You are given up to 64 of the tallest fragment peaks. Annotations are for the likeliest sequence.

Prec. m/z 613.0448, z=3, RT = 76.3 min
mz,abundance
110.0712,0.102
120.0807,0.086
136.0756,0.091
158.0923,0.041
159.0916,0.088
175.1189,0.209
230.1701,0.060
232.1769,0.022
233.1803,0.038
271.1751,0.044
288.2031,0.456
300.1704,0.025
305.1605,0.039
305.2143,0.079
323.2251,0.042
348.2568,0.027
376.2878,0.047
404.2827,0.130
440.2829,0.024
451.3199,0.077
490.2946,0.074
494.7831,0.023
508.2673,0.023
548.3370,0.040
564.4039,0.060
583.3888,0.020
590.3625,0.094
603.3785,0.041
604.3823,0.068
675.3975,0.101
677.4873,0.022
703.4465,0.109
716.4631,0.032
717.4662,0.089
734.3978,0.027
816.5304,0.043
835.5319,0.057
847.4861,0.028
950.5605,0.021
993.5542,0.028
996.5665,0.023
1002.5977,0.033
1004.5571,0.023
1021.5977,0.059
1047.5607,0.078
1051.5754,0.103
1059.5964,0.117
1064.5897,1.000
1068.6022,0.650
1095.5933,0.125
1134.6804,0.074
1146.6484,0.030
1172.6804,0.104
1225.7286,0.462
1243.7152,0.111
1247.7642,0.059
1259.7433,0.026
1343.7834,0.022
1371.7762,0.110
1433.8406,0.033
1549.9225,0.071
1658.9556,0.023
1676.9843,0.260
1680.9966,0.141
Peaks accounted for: 175.1189 (y1); 288.2031 (y2); 835.5319 (y4); 950.5605 (y5); 1021.5977 (y6); 1134.6804 (y7); 1247.7642 (y8); 1433.8406 (y9); 404.2827 (b1); 590.3625 (b2); 703.4465 (b3); 816.5304 (b4); 1002.5977 (b6); 1549.9225 (b8); 158.0923 (y1-17); 271.1751 (y2-17); 376.2878 (a1); 734.3978 (internal ADK(tmtpro)D); 159.0916 (immonium W); 305.2143 (tag ion)
Putative peptide: (tmtpro)-VWLLADK(tmtpro)DLR
Confidence: confident, 99%
Mods: a TMTpro tag on the N-terminus and a TMTpro tag on K7
Formula: C73[13C]14H143N17[15N]4O21
Theoretical neutral mass: 1836.1118 Da
Precursor mass error: +0.4 ppm
Intensity explained: 27%
Bond coverage: 8 of 9
From protein: RNA polymerase II-associated protein 1 (Rpap1, Q3T1I9)
Position in protein: 1345-1354
Species: Rattus norvegicus
Measured neutral mass: 1836.113 Da
Stretches of unproven order: K7-D8

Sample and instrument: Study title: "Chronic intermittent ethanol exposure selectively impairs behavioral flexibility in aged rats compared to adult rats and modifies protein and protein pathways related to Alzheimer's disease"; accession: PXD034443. Source organism: Rattus norvegicus. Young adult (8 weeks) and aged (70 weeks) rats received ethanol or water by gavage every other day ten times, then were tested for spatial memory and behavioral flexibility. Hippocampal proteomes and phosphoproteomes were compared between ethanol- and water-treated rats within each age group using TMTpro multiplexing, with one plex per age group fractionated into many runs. Conditions of this sample: material: hippocampus; time: aged (70 weeks old at start); tmt mix: ethanol gavage and water gavage rats; fraction: 20. Protease for the digest: trypsin. Which instrument? Q Exactive HF.